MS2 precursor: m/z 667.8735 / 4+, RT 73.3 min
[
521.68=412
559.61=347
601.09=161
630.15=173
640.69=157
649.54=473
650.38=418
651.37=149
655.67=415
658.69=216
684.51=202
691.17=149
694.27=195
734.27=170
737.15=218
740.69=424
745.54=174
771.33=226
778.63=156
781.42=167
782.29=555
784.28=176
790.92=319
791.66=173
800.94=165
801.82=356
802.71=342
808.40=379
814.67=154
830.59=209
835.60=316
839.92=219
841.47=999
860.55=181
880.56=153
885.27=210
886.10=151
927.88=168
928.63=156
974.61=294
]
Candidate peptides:
1) VGKKLLEIPSDVTVTLNDNNTVAVK isolated at M+1 [65%]
2) VGKKLLEIPSDVTVTLN(+0.98)DNNTVAVK [10%]
3) anything else [25%]
Observed mass: 2667.465 Da (M+1 peak)
Explained peaks, assuming the first: b(24)^3+ 841.47, b(14)^2+ 740.69, b(23)^3+ 808.40, y(15)^2+ 801.82, b(15)^2+ 790.92, y(9) 974.61, y(8) 860.55, y(7) 745.54, b(12)^2+ 640.69, b(13)^2+ 691.17

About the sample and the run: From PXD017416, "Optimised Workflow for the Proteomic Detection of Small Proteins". Sample source (organism): Bacillus subtilis subsp. subtilis str. 168. Experimental condition: strain: 168 trp+; material: cells (intracellular proteins); extract: Arg-C digest; method: LTQ Orbitrap Elite, CID. Fragmentation was done with CID. Fragments were measured at unit resolution, so match them within 0.5 m/z.